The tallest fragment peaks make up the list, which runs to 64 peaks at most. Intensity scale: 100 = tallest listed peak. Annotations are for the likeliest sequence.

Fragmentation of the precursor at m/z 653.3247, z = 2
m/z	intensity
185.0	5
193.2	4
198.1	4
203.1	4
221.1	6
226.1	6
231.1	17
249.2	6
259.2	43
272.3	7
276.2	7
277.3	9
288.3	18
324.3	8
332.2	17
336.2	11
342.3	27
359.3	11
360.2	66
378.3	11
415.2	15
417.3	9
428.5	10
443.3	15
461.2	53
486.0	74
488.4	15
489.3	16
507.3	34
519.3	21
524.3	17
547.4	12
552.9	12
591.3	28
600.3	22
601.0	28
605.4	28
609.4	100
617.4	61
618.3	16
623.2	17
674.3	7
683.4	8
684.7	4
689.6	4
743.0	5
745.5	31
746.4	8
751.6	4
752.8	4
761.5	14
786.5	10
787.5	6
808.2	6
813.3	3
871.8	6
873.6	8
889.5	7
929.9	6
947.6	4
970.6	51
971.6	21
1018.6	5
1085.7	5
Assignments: 288.3 is y2 +LR, 417.3 is y3 +E, 488.4 is y4 +A, 617.4 is y5 +E, 745.5 is y6 +K, 873.6 is y7 +Q, 970.6 is y8 +P, 486.0 is y8++, 1085.7 is y9 +D, 221.1 is b1 +(+57.02)-Y, 336.2 is b2 +D, 889.5 is b7, 1018.6 is b8 +E, 415.2 is b3-H2O, 193.2 is a1, 618.3 is y5 iso1, 746.4 is y6 iso1, 971.6 is y8 iso1
Call: (+57.02)-YDPQKEAELR 55% / YD(+57.02)PQKEAELR 25%
The doubt is over which residue is modified.
Protein: Calponin-2 (CNN2, Q99439)
Protein's organism: Homo sapiens

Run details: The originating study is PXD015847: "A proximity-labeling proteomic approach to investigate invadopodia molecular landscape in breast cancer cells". The origin of the sample is Homo sapiens. Sample details: strain: MDA-MB-231; material: cells; extract: avidin pulldown of biotinylated proteins. Proteolysis was carried out with trypsin. Data were collected on LTQ Orbitrap Velos. Fragment masses are of low resolution, good to about 0.5 m/z.